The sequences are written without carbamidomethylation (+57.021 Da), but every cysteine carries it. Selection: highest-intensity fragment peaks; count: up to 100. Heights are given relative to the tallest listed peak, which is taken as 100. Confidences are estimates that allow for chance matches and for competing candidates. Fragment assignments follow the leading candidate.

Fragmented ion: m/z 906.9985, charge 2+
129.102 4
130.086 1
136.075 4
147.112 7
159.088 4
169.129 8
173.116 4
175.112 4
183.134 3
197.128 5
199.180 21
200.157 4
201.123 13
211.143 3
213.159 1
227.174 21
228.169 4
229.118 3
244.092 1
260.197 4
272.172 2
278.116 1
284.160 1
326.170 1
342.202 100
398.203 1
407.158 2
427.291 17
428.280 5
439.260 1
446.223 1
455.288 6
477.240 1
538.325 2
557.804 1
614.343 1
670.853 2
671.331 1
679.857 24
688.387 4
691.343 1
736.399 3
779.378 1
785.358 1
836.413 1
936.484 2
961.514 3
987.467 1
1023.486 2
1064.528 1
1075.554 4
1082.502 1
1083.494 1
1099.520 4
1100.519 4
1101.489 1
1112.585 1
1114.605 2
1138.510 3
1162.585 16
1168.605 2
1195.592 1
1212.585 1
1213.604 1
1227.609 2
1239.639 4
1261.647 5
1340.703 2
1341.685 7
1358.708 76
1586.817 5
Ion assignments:
y1-H2O 129.102
y1-NH3 130.086
y1 147.112
internal-PV 197.128
a2 199.180
internal-ID-CO 201.123
internal-IP 211.143
b2 227.174
internal-ID 229.118
y2 260.197
internal-PVS 284.160
internal-DIP 326.170
b3 342.202
internal-PVSN 398.203
a4 427.291
b4 455.288
y12-H2O++ 670.853
y12++ 679.857
y13++ 736.399
y8 961.514
y9 1075.554
y10 1162.585
b11 1239.639
y11 1261.647
y12-H2O 1340.703
y12-NH3 1341.685
y12 1358.708
y14 1586.817
Candidates, best first:
1. LIDIPVSNCLNSNILK (confidence 99%)
Mods: only the fixed ones
Calculated monoisotopic mass: 1811.9815 Da
Precursor error: +0.5 ppm
Backbone bonds with an ion: 10 of 15
Precursor neutral mass: 1811.982 Da
Order not shown by the fragments: C9-N11, S12-I14

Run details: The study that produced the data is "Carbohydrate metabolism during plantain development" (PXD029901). Source organism: Musa AAB Group. Experimental condition: material: fruit pulp; extract: phenol extraction, ammonium acetate precipitation, tryptic digest. Protein cleavage by trypsin. Spectra from Q Exactive.